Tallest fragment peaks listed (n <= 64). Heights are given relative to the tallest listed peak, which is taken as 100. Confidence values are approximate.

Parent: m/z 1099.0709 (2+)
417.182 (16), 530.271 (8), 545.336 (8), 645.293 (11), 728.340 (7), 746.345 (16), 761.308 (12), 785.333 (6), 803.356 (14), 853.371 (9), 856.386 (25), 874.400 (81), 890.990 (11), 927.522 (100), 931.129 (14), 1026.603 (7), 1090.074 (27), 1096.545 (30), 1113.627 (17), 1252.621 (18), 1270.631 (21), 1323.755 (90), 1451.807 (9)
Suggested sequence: GMEVIDTGAPISVPVGEVTLGR (fairly confident)
PTMs: none
Formula: C95H161N25O32S
Theoretical neutral mass: 2196.1460 Da
Error: -8.5 ppm
Matched intensity: 87%
Neutral mass: 2196.127 Da
Assignments:
b4	417.182
b5	530.271
y5	545.336
b6	645.293
b7-H2O	728.340
b7	746.345
b8	803.356
b9-H2O	856.386
b9	874.400
y18(2+)	890.990
y9	927.522
y10	1026.603
prec-H2O(2+)	1090.074
y11	1113.627
b13-H2O	1252.621
b13	1270.631
y13	1323.755
y15	1451.807

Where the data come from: The enzyme used for digestion was trypsin.